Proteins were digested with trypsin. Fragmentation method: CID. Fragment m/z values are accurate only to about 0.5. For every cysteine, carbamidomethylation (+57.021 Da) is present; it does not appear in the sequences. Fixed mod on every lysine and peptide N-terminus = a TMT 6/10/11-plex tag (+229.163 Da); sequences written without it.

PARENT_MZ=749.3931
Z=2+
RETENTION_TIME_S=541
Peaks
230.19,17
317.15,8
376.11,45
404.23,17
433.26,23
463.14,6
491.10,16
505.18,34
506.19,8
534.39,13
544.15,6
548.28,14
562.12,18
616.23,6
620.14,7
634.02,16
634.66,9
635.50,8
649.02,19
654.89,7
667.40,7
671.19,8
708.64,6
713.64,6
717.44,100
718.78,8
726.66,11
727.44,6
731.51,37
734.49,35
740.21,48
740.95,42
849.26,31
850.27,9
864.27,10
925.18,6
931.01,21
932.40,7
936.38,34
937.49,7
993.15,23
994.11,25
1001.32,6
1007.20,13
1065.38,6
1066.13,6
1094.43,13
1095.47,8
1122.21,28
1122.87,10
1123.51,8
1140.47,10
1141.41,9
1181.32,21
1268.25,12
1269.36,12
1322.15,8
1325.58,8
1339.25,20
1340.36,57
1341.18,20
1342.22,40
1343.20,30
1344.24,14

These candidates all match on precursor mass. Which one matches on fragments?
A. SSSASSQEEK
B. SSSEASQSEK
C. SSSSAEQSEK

Pick A, SSSASSQEEK.

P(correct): 99%
Marked peaks: precursor-H2O++ = 740.21; y1 or a2 = 376.11; y6 = 936.38; y2 = 505.18; y5 = 849.26; b9 = 1122.21; b8 = 993.15; y9 = 1181.32; b5 = 649.02; b4 = 562.12; b2 = 404.23; y3 = 634.02; b3 = 491.10; y8 = 1094.43; y7 = 1007.20; b7 = 864.27; y5 M+1 = 850.27; y2 M+1 = 506.19; b1 = 317.15; y8 M+1 = 1095.47; y6 M+1 = 937.49; y3-H2O = 616.23; b4-H2O = 544.15; a3 = 463.14